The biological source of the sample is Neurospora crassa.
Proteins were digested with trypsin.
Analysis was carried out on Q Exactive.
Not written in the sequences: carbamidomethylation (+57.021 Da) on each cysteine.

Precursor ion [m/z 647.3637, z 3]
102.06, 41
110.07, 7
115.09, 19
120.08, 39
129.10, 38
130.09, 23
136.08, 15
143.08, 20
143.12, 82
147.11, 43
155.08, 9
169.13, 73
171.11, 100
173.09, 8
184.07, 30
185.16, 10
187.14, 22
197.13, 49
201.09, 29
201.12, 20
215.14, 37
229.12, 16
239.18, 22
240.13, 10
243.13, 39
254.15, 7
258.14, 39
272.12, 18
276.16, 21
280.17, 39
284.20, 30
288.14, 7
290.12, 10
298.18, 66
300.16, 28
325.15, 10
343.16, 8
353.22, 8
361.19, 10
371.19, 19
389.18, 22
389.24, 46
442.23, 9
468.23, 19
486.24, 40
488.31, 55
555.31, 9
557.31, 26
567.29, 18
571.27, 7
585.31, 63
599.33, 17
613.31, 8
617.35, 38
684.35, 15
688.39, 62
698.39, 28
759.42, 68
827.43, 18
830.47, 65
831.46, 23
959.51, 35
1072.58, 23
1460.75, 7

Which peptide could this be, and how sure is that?
GLLPVTMGVIEAAAEVLEK (99%)

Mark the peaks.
{"171.11": "b2", "143.12": "a2", "169.13": "internal-PV-28", "759.42": "y7", "298.18": "internal-PVT", "830.47": "y8", "585.31": "internal-PVTMGV", "688.39": "y6", "488.31": "y4", "197.13": "internal-PV", "389.24": "y3", "147.11": "y1", "102.06": "imm. E", "486.24": "internal-PVTMG", "280.17": "internal-PVT-18", "243.13": "internal-IE", "258.14": "y2-18", "129.10": "y1-18", "617.35": "y5", "215.14": "internal-IE-28", "959.51": "y9", "284.20": "b3", "201.09": "internal-EA", "300.16": "internal-AEV", "130.09": "y1-17", "389.18": "internal-VTMG", "276.16": "y2", "201.12": "internal-VT", "143.08": "internal-AA", "115.09": "internal-AA-28", "371.19": "internal-AAEV", "272.12": "internal-EAA", "229.12": "internal-EV", "290.12": "internal-TMG", "343.16": "internal-EAAA", "173.09": "internal-EA-28", "288.14": "internal-MGV"}